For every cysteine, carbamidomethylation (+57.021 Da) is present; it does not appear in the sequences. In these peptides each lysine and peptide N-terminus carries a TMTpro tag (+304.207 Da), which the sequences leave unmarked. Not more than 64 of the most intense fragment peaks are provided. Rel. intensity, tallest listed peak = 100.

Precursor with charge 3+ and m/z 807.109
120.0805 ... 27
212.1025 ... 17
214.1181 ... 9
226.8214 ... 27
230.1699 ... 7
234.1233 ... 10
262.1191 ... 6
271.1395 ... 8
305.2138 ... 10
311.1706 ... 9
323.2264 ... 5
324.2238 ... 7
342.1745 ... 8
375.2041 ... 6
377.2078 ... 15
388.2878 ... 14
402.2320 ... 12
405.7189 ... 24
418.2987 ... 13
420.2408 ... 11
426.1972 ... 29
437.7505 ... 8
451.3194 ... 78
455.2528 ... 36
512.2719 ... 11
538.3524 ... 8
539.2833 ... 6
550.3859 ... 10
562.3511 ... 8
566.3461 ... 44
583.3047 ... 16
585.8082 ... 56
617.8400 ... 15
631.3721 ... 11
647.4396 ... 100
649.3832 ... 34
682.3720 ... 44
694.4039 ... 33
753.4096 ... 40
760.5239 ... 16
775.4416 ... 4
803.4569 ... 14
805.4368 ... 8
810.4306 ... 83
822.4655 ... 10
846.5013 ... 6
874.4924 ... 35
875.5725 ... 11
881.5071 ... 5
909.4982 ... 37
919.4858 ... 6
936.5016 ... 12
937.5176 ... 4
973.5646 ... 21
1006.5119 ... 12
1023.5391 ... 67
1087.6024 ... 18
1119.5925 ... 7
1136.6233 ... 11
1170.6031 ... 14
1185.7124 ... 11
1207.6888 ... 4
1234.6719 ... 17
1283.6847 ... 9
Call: DYVAGVNFLLSNQQDK
Conf.: 0.99
Monoisotopic mass: 2418.3040 Da | Bond coverage: 15 of 15
Peak labels: 120.0805 -> imm(F), 214.1181 -> internal VN, 234.1233 -> internal NF-28, 262.1191 -> internal NF, 271.1395 -> internal GVN, 305.2138 -> intact tag, 342.1745 -> internal AGVN, 375.2041 -> internal NFL, 420.2408 -> b1, 451.3194 -> y1, 512.2719 -> y6(2+), 566.3461 -> y2, 583.3047 -> b2, 682.3720 -> b3, 694.4039 -> y3, 753.4096 -> b4, 810.4306 -> b5, 822.4655 -> y4, 881.5071 -> a6, 909.4982 -> b6, 919.4858 -> y5-17, 936.5016 -> y5, 1006.5119 -> b7-17, 1023.5391 -> b7, 1119.5925 -> y7-17, 1136.6233 -> y7, 1170.6031 -> b8, 1283.6847 -> b9
Likely co-fragmented peptide: IGSSPGAVNFPNVDLPVK/3 at m/z 807.13, with 550.3859 -> y2, 562.3511 -> b3, 647.4396 -> y3, 649.3832 -> b4, 760.5239 -> y4, 803.4569 -> b6, 874.4924 -> b7, 973.5646 -> b8, 1087.6024 -> b9, 1185.7124 -> y8, 1234.6719 -> b10

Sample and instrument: The proteins had been digested by trypsin. Data were collected on Orbitrap Fusion Lumos.